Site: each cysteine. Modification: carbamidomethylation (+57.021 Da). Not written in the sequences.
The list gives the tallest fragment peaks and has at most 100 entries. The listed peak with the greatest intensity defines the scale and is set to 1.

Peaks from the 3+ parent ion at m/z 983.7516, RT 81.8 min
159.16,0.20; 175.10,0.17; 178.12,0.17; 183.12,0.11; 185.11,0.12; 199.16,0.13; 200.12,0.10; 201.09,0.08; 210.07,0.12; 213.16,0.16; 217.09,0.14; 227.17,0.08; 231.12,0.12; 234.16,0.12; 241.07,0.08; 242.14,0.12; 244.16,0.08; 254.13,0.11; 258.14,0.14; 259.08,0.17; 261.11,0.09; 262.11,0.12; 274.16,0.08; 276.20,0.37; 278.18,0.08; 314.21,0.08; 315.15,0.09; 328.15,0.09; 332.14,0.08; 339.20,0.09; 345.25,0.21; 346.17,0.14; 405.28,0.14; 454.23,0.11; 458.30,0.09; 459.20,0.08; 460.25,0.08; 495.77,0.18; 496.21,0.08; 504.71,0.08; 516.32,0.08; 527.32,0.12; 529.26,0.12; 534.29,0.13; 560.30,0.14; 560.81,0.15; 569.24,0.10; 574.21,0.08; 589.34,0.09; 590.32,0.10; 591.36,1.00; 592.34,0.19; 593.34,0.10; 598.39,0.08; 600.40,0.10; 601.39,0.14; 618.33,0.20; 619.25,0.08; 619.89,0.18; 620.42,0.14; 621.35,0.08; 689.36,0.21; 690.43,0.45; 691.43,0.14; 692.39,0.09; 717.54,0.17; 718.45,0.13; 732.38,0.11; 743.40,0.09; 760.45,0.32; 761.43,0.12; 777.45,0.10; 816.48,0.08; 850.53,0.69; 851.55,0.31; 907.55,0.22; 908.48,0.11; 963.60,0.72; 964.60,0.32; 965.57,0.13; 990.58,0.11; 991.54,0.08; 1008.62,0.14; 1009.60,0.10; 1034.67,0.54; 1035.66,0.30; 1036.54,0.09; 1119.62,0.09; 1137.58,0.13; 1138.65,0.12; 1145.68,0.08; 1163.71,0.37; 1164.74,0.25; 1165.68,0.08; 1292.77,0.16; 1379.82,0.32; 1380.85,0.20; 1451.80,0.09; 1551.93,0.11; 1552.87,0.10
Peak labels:
175.10	y1
276.20	y2
405.28	y3
534.29	y4
591.36	y5
690.43	y6
850.53	y7
963.60	y8
1034.67	y9
1163.71	y10
1292.77	y11
1379.82	y12
1551.93	y14
258.14	b2
345.25	b3
618.33	b5
689.36	b6
760.45	b7
907.55	b8
1008.62	b9
1137.58	b10
516.32	y4-18
1145.68	y10-18
600.40	b5-18
990.58	b9-18
1119.62	b10-18
590.32	a5
592.34	y5 iso1
619.25	b5 iso1
691.43	y6 iso1
761.43	b7 iso1
851.55	y7 iso1
908.48	b8 iso1
964.60	y8 iso1
991.54	b9-18 iso1
1009.60	b9 iso1
1035.66	y9 iso1
1164.74	y10 iso1
1380.85	y12 iso1
1552.87	y14 iso1
Sequences that fit:
1. CPSCIAAFTETCTASEEALCVGEETR, probability 99%
Modified residues: only the fixed ones | Theoretical neutral mass: 2948.2296 Da | Precursor mass error: +1.1 ppm | Intensity explained: 59% | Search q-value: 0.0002 | Precursor neutral mass: 2948.233 Da

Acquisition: The sample was digested using trypsin. Note that fragmentation was by HCD. Expect fragment mass errors of up to 0.5 m/z.